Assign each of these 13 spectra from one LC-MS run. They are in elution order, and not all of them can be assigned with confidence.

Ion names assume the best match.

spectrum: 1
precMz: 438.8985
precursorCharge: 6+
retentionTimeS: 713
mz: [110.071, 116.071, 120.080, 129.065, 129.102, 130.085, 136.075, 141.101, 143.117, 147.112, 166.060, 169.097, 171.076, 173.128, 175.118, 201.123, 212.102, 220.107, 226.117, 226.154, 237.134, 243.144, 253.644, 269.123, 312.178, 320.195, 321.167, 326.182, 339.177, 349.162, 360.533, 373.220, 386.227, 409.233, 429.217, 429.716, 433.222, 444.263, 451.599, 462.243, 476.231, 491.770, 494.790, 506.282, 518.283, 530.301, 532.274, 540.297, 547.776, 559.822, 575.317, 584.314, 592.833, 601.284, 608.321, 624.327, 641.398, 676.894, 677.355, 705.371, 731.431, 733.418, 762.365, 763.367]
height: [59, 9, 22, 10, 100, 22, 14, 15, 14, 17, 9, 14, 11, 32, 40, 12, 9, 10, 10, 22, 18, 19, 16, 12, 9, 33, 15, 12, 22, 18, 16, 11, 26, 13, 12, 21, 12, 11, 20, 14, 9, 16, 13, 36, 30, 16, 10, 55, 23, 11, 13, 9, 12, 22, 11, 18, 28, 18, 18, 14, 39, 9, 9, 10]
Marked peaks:
immonium H 110.071
y_1 175.118
int PGG 212.102
b_3-NH3 226.117
b_3 243.144
y_4²⁺ 253.644
int PGGG 269.123
y_2 312.178
b_4-CH4SO 326.182
int PGGH 349.162
y_10³⁺ 360.533
y_3 409.233
b_10²⁺ 462.243
y_9²⁺ 491.770
y_4 506.282
y_10²⁺ 540.297
b_13²⁺ 547.776
b_7 601.284
y_6 731.431
Peptide call: GGKM(ox)PGGPKPGGGPGLSTPGGHPKPPHR
Reliability: 90%
Error: -1.1 ppm | Organism: Homo sapiens

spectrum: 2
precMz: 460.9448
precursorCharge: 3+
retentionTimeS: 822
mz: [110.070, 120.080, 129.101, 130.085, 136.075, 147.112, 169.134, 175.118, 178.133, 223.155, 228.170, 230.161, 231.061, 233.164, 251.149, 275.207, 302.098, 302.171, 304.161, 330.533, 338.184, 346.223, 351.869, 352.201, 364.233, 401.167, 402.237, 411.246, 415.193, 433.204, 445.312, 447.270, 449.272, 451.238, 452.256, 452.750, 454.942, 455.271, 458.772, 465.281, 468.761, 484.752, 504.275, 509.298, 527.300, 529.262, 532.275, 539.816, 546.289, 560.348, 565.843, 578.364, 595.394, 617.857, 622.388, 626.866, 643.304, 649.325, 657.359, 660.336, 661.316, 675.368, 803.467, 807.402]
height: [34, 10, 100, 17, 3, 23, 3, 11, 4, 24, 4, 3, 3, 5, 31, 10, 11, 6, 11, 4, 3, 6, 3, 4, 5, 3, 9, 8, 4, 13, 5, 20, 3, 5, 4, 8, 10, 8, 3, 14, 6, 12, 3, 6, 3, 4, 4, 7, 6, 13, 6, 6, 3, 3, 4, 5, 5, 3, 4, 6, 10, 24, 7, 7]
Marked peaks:
immonium H 110.070
y_1-H2O 129.101
y_1-NH3 130.085
y_1 147.112
a_2 223.155
int VK 228.170
int DD 231.061
b_2 251.149
y_2 275.207
int DDA 302.098
y_6²⁺ 338.184
b_3-H2O 346.223
b_3 364.233
int DDAV 401.167
y_7²⁺ 402.237
b_7²⁺ 411.246
y_4 445.312
b_4-H2O 447.270
prec-H2O³⁺ 454.942
prec-NH3³⁺ 455.271
y_8²⁺ 458.772
b_4 465.281
b_8²⁺ 468.761
b_9²⁺ 504.275
y_9²⁺ 509.298
y_5 560.348
y_10²⁺ 565.843
b_5 578.364
b_11²⁺ 617.857
y_11²⁺ 622.388
y_6-H2O 657.359
y_6 675.368
y_7 803.467
Peptide call: HLLTLKDDAVKK
Reliability: 99%
Error: -0.8 ppm | Organism: Homo sapiens

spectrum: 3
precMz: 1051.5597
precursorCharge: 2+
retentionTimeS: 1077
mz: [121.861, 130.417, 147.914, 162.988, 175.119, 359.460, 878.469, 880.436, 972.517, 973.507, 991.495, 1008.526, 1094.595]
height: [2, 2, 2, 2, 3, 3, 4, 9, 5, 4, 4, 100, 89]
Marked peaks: none made
Peptide call: unidentified

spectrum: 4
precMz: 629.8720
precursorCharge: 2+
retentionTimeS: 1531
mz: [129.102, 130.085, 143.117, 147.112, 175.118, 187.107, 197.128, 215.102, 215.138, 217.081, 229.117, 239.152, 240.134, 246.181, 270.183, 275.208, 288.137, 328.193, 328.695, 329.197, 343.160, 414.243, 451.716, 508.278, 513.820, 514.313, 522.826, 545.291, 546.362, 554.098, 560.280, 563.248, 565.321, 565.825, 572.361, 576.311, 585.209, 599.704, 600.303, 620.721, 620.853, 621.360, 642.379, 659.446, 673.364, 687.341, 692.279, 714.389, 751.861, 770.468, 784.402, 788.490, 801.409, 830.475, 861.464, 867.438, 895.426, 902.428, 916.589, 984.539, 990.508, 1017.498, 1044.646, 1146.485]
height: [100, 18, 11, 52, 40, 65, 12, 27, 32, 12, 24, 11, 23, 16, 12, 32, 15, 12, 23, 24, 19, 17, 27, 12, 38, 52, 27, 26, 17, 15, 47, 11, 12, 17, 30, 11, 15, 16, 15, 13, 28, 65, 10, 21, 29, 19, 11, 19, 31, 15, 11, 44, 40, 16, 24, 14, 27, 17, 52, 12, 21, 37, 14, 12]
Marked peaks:
y_1-H2O 129.102
y_1-NH3 130.085
y_1 147.112
a_2 187.107
b_2 215.102
y_2 275.208
b_3 343.160
y_9-H2O²⁺ 513.820
y_9-NH3²⁺ 514.313
y_9²⁺ 522.826
y_5 546.362
y_10²⁺ 572.361
b_5 600.303
prec-NH3²⁺ 621.360
y_6 659.446
y_7-H2O 770.468
y_7 788.490
y_8 916.589
b_9 984.539
y_9 1044.646
Peptide call: DVQKELSALKK
Reliability: 99%
Error: +0.2 ppm | Organism: Homo sapiens

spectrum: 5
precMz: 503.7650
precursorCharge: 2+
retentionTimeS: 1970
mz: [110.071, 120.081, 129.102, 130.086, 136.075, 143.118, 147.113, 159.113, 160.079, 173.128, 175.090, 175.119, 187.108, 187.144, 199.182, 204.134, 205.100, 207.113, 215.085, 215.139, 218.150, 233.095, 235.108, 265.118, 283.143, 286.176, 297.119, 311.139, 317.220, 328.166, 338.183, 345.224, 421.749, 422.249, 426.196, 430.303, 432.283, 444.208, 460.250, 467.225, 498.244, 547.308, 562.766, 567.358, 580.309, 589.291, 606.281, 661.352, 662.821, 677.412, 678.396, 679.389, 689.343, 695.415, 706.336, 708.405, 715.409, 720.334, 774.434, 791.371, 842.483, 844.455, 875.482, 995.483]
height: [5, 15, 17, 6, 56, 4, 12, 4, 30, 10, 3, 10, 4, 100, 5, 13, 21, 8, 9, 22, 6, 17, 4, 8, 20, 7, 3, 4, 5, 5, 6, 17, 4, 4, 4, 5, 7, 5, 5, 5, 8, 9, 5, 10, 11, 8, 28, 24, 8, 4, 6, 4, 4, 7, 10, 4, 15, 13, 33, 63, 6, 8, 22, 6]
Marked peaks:
y_1-H2O 129.102
y_1-NH3 130.086
y_1 147.113
a_2 205.100
b_2-H2O 215.085
y_2 218.150
b_2 233.095
int TLA 286.176
b_3-H2O 328.166
y_4 432.283
int TLND 444.208
y_5 547.308
y_6 661.352
y_7 774.434
y_8 875.482
Peptide call: MTLNDTLAK
Reliability: 99%
Error: -1.0 ppm | Organism: Homo sapiens
Looks chimeric with: YFQHLLGK (2+), giving y_2 204.134, b_2 311.139, y_3 317.220, y_4 430.303, y_5 567.358, b_5 689.343, y_6 695.415, y_7 842.483

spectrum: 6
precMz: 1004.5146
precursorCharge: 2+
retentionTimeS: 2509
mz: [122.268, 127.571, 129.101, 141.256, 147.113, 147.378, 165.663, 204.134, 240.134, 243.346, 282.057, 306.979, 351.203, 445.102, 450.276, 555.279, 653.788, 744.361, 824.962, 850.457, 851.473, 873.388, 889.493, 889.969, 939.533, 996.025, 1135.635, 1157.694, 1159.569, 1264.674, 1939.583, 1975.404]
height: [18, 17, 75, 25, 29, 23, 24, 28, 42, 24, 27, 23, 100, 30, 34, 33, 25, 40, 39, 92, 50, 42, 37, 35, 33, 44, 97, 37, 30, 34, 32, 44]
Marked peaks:
y_1-H2O 129.101
y_1 147.113
y_2 204.134
y_3 351.203
y_4 450.276
b_6 744.361
y_15²⁺ 824.962
b_7 873.388
y_9 939.533
y_11 1135.635
y_12 1264.674
Peptide call: TEEKQQEPVTSTSLVFGK
Reliability: 90%
Error: -0.7 ppm | Organism: Homo sapiens

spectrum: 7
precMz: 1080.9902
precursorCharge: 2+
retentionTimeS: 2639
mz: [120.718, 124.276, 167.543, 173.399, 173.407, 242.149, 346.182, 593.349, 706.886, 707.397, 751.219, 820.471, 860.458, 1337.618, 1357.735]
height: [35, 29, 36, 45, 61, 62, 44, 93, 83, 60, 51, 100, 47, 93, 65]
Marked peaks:
b_2 242.149
y_4 346.182
y_15 1337.618
Peptide call: LQSSSASYGGGFGGGSC[+71.0371]QLGGGR
Reliability: 60%

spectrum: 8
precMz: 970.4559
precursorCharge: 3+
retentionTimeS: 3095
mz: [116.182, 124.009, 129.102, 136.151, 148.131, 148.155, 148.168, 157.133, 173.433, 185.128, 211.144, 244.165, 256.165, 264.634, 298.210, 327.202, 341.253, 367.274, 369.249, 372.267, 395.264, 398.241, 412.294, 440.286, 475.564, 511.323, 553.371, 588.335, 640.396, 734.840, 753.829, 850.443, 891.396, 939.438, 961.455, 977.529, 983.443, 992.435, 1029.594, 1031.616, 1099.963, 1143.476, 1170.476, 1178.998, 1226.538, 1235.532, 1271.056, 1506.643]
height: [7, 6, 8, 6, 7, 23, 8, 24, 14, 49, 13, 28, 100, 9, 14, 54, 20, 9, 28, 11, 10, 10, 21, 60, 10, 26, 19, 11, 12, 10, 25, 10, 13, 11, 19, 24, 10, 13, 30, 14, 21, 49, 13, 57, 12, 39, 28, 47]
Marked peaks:
y_1-H2O 129.102
a_2 157.133
b_2 185.128
y_2 244.165
b_3 256.165
int LAL 298.210
int AALA 327.202
a_4 341.253
b_4 369.249
y_3 372.267
a_5 412.294
b_5 440.286
b_6 553.371
y_5 588.335
y_12²⁺ 753.829
y_15²⁺ 891.396
y_19²⁺ 1099.963
y_20²⁺ 1143.476
y_21-NH3²⁺ 1170.476
y_21²⁺ 1178.998
y_22-H2O²⁺ 1226.538
y_22²⁺ 1235.532
y_23²⁺ 1271.056
y_12 1506.643
Peptide call: LAALALASSENSSSTPEEC[+71.0371]EEMSEKPK
Reliability: 90%
Organism: Homo sapiens

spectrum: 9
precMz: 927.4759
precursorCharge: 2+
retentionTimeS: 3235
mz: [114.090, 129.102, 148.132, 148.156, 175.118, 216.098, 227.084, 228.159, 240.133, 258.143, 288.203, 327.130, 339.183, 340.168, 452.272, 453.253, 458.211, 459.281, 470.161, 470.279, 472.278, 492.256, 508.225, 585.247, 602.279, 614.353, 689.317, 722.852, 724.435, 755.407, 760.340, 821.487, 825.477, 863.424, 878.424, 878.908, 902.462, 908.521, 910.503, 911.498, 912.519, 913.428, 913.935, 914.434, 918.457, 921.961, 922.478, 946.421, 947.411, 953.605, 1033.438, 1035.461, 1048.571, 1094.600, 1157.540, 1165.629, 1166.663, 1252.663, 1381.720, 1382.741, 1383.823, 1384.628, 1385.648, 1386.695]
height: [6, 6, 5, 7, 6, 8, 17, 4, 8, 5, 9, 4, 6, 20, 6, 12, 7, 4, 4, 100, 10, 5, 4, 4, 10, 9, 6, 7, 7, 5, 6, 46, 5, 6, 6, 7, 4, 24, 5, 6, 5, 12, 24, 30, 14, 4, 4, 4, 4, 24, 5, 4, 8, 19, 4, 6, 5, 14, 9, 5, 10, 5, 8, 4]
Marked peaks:
y_1 175.118
b_2 216.098
y_2 288.203
b_3-H2O 327.130
b_9-H2O²⁺ 508.225
b_5-NH3 585.247
b_5 602.279
b_6 689.317
y_6 724.435
y_13²⁺ 755.407
b_7 760.340
y_7 821.487
y_8 908.521
prec-H2O²⁺ 918.457
b_8 946.421
b_9 1033.438
y_9 1094.600
y_10 1165.629
y_11 1252.663
y_12 1381.720
Peptide call: NTEKESAWSPPPIEIR
Reliability: 99%
Error: +2.9 ppm | Organism: Homo sapiens

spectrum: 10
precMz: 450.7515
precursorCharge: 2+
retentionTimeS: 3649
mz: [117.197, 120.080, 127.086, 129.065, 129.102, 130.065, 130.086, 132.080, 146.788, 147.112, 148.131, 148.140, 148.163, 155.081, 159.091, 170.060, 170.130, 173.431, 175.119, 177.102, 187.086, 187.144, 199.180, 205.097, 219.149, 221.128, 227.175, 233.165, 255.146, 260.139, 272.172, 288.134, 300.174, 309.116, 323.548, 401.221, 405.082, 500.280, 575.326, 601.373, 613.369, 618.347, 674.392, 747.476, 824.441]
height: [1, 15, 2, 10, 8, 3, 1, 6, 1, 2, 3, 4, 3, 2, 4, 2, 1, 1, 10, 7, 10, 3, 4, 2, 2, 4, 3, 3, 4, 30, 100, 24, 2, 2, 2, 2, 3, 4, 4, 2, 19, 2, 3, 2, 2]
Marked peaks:
y_1 175.119
int LL-CO 199.180
int LL 227.175
y_2-NH3 255.146
a_2 260.139
y_2 272.172
b_2 288.134
b_3 401.221
y_4 500.280
y_5 613.369
Peptide call: LC[+71.0371]LLDPR
Reliability: 90%
Organism: Homo sapiens

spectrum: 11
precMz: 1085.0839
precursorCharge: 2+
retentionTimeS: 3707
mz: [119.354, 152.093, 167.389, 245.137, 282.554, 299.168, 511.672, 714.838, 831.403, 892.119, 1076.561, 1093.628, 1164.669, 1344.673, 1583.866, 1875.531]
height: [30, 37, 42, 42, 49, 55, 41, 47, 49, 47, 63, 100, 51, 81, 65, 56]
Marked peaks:
b_3 299.168
prec-NH3²⁺ 1076.561
y_10 1093.628
y_11 1164.669
y_15 1583.866
Peptide call: NLALC[+71.0371]PANHAPLQEAAVIPR
Reliability: 60%

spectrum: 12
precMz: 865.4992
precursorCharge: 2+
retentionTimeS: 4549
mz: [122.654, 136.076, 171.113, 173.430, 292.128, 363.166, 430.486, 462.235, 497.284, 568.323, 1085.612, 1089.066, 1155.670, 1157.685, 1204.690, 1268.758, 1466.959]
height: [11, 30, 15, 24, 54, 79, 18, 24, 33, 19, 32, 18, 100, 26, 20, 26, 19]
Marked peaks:
immonium Y 136.076
int AV 171.113
b_2 292.128
b_3 363.166
b_4 462.235
y_12 1155.670
y_13 1268.758
Peptide call: YQAVLPIQTGSLVAAAK
Reliability: 90%
Error: +3.7 ppm | Organism: Homo sapiens

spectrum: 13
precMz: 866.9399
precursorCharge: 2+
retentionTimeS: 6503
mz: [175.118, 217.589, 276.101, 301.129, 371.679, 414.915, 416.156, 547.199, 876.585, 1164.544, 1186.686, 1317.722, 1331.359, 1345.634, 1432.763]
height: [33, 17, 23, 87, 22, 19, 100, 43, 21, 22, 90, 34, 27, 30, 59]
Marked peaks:
y_1 175.118
b_2 301.129
b_3 416.156
b_4 547.199
y_10 1186.686
y_11 1317.722
y_12 1432.763
Peptide call: YHDMPDVIDFLVLR
Reliability: 90%
Error: -0.1 ppm

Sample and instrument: Source organism: Homo sapiens. The sample: strain: HaCaT; material: keratinocyte cell lysate; medium: DMEM with 10% fetal bovine serum. The sample was digested using trypsin. The fragmentation method was HCD, and the measurements were made on Orbitrap Fusion.